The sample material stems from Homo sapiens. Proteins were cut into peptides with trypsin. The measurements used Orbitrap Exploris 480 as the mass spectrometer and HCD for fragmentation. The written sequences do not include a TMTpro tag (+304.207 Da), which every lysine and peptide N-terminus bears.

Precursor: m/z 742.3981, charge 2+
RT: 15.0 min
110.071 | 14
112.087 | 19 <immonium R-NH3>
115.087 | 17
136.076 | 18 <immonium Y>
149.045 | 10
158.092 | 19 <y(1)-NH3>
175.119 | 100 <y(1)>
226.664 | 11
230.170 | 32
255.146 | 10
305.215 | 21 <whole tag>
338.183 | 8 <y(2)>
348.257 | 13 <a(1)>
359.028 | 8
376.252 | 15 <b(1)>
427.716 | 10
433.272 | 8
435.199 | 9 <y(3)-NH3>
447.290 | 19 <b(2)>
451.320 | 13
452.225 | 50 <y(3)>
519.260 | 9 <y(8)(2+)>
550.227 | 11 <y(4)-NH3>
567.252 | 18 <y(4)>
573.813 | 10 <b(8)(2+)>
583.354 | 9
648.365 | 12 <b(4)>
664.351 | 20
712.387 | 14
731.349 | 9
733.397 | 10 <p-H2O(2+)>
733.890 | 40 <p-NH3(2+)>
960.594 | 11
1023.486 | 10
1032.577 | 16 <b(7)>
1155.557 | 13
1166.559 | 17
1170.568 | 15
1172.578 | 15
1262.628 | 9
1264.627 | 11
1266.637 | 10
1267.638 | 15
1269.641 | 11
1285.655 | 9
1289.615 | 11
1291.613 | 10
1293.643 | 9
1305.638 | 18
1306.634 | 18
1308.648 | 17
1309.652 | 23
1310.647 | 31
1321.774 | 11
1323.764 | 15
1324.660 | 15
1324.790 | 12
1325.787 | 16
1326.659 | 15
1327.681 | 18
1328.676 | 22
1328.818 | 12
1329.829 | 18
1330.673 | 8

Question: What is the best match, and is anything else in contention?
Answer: AASNLRDNYR
Certainty: 0.99

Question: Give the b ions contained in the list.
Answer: b1, b2, b4, b7 and b8.

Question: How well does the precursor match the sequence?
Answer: Since the calculated m/z is 742.4005, the error works out to -3.2 ppm.

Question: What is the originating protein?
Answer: Protein disulfide-isomerase A3 (PDIA3, P30101), residues 174 to 183.

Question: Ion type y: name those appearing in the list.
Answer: y1, y2, y3, y4 and y8.